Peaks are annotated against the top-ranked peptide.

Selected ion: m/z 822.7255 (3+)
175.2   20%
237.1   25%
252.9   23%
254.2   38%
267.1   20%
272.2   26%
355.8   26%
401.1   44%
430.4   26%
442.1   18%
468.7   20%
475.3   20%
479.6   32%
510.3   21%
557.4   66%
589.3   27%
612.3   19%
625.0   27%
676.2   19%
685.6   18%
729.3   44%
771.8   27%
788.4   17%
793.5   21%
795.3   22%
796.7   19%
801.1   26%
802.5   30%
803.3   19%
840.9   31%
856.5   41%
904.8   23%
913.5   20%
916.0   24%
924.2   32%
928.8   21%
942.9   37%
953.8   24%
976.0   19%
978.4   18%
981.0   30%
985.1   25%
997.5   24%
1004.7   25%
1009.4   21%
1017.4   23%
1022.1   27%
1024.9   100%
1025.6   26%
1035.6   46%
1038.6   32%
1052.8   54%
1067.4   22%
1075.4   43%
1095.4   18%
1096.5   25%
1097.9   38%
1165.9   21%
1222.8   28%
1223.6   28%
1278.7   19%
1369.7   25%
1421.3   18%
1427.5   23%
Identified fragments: y19^2 1024.9; y9 1052.8; b19^2 1075.4; y18^2 981.0; y11 1222.8; y4 430.4; b2 272.2; y12 1369.7; y10 1165.9; y11^2 612.3; y12^2 685.6
Hits: {"[+43.0058]-NNFSDTGNFGFGIQEHIDLGIK": "highly likely, 85%"}
Modified residues: carbamylation on the N-terminus; Chemical formula: C109H160N30O36; Error: -2.6 ppm; Bonds covered: 9 of 21; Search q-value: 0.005; Species: Homo sapiens; Observed mass: 2465.155 Da

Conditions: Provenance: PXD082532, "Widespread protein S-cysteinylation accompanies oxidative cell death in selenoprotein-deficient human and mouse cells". Species in the dataset: Homo sapiens and Mus musculus. The study asks whether disrupting selenocysteine metabolism upstream of GPX4 drives oxidative cell death, measuring protein S-cysteinylation. PSTK-knockout human HT-1080 cells and Txnrd1-knockout mouse Pfa1 cells were treated with or without buthionine sulfoximine to deplete glutathione, in the presence of liproxstatin-1, and cysteinylated, NEM-capped and unmodified cysteines were quantified in the same run. The enzyme used for digestion was trypsin. Acquisition details: instrument Orbitrap Fusion Lumos, fragmentation HCD. Fragments were measured at unit resolution, so match them within 0.5 m/z.